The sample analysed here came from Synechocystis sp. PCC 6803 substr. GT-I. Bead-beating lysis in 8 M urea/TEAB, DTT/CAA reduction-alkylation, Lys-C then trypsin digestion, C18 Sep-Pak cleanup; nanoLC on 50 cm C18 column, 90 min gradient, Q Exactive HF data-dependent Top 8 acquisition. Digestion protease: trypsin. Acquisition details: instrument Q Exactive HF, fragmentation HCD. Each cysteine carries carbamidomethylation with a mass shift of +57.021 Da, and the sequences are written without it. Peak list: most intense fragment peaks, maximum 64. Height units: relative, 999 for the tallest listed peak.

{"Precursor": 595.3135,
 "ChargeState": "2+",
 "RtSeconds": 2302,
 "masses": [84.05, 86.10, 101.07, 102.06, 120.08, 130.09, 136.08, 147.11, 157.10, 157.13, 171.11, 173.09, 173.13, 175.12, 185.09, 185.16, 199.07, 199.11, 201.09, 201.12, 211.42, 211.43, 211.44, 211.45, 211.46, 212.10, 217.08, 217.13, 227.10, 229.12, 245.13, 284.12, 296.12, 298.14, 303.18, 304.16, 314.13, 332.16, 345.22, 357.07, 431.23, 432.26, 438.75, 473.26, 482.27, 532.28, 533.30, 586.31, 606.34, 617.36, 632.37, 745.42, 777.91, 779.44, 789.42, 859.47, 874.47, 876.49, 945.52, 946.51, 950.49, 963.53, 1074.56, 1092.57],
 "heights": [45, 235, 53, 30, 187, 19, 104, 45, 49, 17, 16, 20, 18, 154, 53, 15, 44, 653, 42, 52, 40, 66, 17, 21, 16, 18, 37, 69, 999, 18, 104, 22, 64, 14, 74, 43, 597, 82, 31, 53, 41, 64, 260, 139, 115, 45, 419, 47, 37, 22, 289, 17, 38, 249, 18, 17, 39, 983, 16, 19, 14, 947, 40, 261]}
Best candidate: PESPFVTSGLR, 99%
Modified residues: none
Elemental formula: C53H84N14O17
Theoretical neutral mass: 1188.6139 Da
Mass error: -1.2 ppm
Intensity explained: 89%
Backbone bonds with an ion: 9 of 10
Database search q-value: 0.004
Source protein: Serine hydroxymethyltransferase (glyA, P77962)
Taxon: Synechocystis sp.
Measured neutral mass: 1188.612 Da
Cleavage: one end was not made by the enzyme
Matched peaks: 84.05 -> imm. E-H2O, 86.10 -> imm. L/I, 102.06 -> imm. E, 120.08 -> imm. F, 157.10 -> int. SP-CO, 171.11 -> int. GL, 173.13 -> int. VT-CO, 175.12 -> y1, 185.09 -> int. SP, 199.07 -> int. ES-H2O, 199.11 -> a2, 201.12 -> int. VT, 217.08 -> int. ES, 217.13 -> int. PF-CO, 227.10 -> b2, 245.13 -> int. PF, 296.12 -> b3-H2O, 314.13 -> b3, 332.16 -> int. SPF, 345.22 -> y3, 431.23 -> int. SPFV, 432.26 -> y4, 438.75 -> y8^2, 473.26 -> y9-H2O^2, 482.27 -> y9^2, 532.28 -> int. PFVTS, 533.30 -> y5, 586.31 -> p-H2O^2, 632.37 -> y6, 779.44 -> y7, 859.47 -> y8-NH3, 876.49 -> y8, 945.52 -> y9-H2O, 946.51 -> y9-NH3, 963.53 -> y9, 1074.56 -> y10-H2O, 1092.57 -> y10